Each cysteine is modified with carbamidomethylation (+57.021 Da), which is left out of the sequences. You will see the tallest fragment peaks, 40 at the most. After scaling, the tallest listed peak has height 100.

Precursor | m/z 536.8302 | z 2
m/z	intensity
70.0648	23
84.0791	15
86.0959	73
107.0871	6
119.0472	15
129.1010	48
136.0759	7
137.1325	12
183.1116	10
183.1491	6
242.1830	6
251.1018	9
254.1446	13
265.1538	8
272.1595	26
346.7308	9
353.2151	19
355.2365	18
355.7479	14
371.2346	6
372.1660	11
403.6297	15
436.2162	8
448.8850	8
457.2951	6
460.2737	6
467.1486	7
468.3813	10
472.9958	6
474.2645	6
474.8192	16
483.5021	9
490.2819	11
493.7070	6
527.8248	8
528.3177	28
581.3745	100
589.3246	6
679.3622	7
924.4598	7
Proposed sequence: YSLKPLVPR (near certain)
Calculated monoisotopic mass: 1071.6441 Da
Backbone bonds with an ion: 5 of 8
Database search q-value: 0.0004
Protein match: Phosphoglycerate kinase (L484_003013, W9QWX1)
Measured neutral mass: 1071.646 Da
Interpreted peaks:
Imm-P: 70.0648
Imm-K-NH3: 84.0791
Imm-L/I: 86.0959
Imm-Y: 136.0759
int. LK: 242.1830
b2: 251.1018
y6-NH3^2: 346.7308
y6^2: 355.2365
y3: 371.2346
b4-H2O: 474.2645
p-H2O^2: 527.8248
p-NH3^2: 528.3177
y5: 581.3745
b5: 589.3246

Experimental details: Species sampled: Morus alba. Protease: trypsin. For these measurements the instrument was 6550 iFunnel Q-TOF LC/MS and fragmentation was done by CID.